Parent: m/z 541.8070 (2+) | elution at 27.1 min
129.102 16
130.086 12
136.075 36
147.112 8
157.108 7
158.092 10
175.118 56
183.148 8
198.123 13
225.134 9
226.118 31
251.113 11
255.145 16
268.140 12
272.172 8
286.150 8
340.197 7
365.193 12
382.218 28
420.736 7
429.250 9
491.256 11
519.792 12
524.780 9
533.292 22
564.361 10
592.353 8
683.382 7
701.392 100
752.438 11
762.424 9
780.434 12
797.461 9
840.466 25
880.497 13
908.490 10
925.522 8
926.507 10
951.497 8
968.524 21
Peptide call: PQRPISTQR, probability 99%
Modifications: none
Formula: C45H79N17O14
Monoisotopic mass: 1081.5992 Da
Precursor error: +0.2 ppm
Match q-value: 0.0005
Protein match: Microtubule-associated protein RP/EB family member 1 (MAPRE1, Q15691)
Species: Homo sapiens
Observed mass: 1081.599 Da
Specificity: one end was not made by the enzyme
Residues the ladder does not order: P1-Q2, P4-I5
Assigned peaks:
129.102 16 unknown
130.086 12 unknown
136.075 36 unknown
147.112 8 unknown
157.108 7 y1-H2O
158.092 10 y1-NH3
175.118 56 y1
183.148 8 unknown
198.123 13 a2
225.134 9 unknown
226.118 31 b2
251.113 11 unknown
255.145 16 unknown
268.140 12 unknown
272.172 8 unknown
286.150 8 y2-NH3
340.197 7 b6++
365.193 12 b3-NH3
382.218 28 b3
420.736 7 y7-NH3++
429.250 9 y7++
491.256 11 y4
519.792 12 unknown
524.780 9 unknown
533.292 22 precursor-NH3++
564.361 10 a5
592.353 8 b5
683.382 7 y6-H2O
701.392 100 y6
752.438 11 a7
762.424 9 b7-H2O
780.434 12 b7
797.461 9 unknown
840.466 25 y7-NH3
880.497 13 a8
908.490 10 b8
925.522 8 unknown
926.507 10 unknown
951.497 8 unknown
968.524 21 y8-NH3

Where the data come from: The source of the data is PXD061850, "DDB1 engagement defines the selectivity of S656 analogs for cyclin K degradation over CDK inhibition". Derived from Homo sapiens. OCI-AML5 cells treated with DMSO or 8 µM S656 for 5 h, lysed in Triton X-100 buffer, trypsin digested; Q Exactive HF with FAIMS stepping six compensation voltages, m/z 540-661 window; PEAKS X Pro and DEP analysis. Sample conditions: strain: OCI-AML5; material: cells. Digestion enzyme: trypsin. Instrument: Q Exactive HF, HCD.